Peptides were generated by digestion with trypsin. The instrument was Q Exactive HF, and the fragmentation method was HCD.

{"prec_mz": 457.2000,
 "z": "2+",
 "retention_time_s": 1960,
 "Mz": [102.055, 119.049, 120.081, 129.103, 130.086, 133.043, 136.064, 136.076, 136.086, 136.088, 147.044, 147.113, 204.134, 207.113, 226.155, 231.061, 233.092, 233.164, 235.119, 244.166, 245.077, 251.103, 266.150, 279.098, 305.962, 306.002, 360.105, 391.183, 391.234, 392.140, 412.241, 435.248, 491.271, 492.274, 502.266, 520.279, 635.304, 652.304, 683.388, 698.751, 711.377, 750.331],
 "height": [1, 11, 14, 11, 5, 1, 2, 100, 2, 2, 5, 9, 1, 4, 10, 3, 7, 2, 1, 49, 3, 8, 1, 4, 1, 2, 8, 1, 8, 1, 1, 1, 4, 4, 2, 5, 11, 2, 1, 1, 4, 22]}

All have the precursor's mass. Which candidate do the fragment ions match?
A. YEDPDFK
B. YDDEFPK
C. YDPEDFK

Answer: B, YDDEFPK.

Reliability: near certain
Marked peaks:
m/z 147.113: y1
m/z 244.166: y2
m/z 391.234: y3
m/z 520.279: y4
m/z 635.304: y5
m/z 750.331: y6
m/z 279.098: b2
m/z 129.103: y1-H2O
m/z 130.086: y1-NH3
m/z 226.155: y2-H2O
m/z 502.266: y4-H2O
m/z 251.103: a2
m/z 231.061: int DD
m/z 245.077: int DE
m/z 360.105: int DDE
m/z 102.055: immonium E
m/z 120.081: immonium F
m/z 136.076: immonium Y